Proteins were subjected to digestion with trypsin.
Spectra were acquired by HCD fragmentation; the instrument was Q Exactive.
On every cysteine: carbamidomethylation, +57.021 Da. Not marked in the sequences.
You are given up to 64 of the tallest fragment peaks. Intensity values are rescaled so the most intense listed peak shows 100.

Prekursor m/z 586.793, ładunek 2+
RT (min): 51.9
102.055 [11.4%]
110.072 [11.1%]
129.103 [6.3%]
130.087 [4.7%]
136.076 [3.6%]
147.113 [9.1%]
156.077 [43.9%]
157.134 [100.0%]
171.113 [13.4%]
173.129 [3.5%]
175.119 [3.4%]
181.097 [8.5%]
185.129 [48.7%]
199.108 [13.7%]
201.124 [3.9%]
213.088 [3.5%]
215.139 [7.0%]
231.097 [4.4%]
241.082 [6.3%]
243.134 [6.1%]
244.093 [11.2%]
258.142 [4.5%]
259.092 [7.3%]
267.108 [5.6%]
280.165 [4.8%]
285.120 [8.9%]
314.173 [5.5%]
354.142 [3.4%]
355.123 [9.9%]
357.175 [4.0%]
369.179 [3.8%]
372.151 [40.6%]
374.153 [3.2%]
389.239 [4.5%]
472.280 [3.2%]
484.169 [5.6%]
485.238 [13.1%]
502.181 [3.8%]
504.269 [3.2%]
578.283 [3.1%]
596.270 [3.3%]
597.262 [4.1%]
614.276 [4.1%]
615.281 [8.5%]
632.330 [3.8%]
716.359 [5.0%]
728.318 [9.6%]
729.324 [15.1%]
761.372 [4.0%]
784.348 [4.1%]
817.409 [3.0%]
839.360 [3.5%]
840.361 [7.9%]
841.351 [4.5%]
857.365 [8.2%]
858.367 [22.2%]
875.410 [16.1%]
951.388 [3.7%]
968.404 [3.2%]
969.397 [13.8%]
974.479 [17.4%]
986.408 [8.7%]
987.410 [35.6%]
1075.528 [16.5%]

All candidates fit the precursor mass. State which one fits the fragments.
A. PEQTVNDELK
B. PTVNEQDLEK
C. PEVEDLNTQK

Choice B (PTVNEQDLEK).

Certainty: high, 99%
Annotated peaks:
m/z 974.479: y8
m/z 1075.528: y9
m/z 875.410: y7
m/z 199.108: b2
m/z 171.113: a2
m/z 102.055: imm(E)
m/z 147.113: y1
m/z 181.097: b2-H2O
m/z 129.103: y1-H2O
m/z 280.165: b3-H2O
m/z 130.087: y1-NH3
m/z 258.142: y2-H2O
m/z 389.239: y3
m/z 784.348: b7
m/z 761.372: y6
m/z 632.330: y5
m/z 504.269: y4
m/z 578.283: parent-NH3++